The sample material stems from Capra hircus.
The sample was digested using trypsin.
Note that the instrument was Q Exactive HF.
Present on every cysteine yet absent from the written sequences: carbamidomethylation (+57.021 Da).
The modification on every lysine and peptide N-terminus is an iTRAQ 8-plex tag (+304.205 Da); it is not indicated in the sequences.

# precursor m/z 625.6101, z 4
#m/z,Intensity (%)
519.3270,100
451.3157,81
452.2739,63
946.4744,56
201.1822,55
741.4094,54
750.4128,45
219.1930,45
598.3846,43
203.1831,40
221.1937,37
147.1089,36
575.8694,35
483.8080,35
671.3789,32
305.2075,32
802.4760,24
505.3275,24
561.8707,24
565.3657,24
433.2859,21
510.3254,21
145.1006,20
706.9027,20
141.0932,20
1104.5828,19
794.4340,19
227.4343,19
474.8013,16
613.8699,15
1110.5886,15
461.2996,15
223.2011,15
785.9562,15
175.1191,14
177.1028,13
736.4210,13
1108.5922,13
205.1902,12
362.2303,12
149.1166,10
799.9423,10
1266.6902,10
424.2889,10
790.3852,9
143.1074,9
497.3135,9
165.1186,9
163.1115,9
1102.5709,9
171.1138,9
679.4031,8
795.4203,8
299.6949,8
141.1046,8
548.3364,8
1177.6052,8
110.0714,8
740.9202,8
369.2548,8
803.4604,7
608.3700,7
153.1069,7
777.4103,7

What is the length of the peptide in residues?
Number of residues: 14.

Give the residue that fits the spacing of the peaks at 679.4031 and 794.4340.
Here the gap is 115.0309, a match for aspartate (D) with its residue mass of 115.0269.

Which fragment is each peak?
mz,ion
451.32,y1 +K
598.38,y2 +F
299.69,y2++
802.48,y4 +GF
452.27,b1 +F
565.37,b2 +I
679.40,b3 +N
794.43,b4 +D
613.87,b5++ +K
671.38,b6++ +D
706.90,b7++ +A
750.41,b8++ +S
799.94,b9++ +V
777.41,b4-NH3
741.41,b8-H2O++
424.29,a1

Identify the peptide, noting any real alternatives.
FINDKDASVVGFFK
ID confidence: 99%